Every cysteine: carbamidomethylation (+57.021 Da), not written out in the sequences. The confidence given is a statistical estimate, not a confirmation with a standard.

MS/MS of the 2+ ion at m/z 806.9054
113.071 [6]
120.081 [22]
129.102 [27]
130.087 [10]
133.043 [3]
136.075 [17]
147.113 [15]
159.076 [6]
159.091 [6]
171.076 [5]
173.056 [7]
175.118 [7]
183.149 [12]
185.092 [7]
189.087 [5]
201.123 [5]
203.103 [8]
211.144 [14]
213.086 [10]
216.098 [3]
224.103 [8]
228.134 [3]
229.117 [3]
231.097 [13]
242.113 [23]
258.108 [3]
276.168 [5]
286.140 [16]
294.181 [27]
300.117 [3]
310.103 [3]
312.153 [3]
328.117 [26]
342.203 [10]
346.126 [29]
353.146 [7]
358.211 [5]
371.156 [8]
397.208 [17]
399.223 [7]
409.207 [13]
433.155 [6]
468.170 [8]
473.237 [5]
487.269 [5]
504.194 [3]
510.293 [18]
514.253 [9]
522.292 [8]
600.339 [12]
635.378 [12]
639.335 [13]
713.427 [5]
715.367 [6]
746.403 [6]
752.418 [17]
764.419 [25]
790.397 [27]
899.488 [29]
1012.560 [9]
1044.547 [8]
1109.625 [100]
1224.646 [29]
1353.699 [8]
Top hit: ASTEDPLFLEISYK
Certainty: confident, 99%
Modified residues: none; Calculated mass: 1611.8032 Da; Bonds covered: 10 of 13; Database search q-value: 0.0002; Source protein: Cytosol aminopeptidase (NEMVEDRAFT_v1g247890, A7SX56); Residues the ladder does not order: A1-S2, P6-L7, S12-Y13
Fragment ions: y_1 147.113; y_3 397.208; y_4 510.293; y_5 639.335; y_6 752.418; y_7 899.488; y_9 1109.625; y_10 1224.646; y_11 1353.699; b_2 159.076; b_5 504.194; y_1-H2O 129.102; y_1-NH3 130.087; b_3-H2O 242.113; b_4-H2O 371.156; ST-H2O internal 171.076; PL-CO internal 183.149; DP-CO internal 185.092; ST internal 189.087; IS internal 201.123; TE-CO internal 203.103; PL internal 211.144; DP internal 213.086; TE internal 231.097; TED-H2O internal 328.117; TED internal 346.126; PLF internal 358.211; STED internal 433.155; DPLF internal 473.237; PLFLE internal 600.339; PLFLEI internal 713.427; imm(F) 120.081; imm(Y) 136.075

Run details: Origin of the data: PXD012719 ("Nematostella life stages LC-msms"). Species: Nematostella vectensis. The enzyme used for digestion was trypsin. The measurements were made on Q Exactive. Peaks come from MaxQuant's processed lists, in which most multiply charged fragments are given as 1+.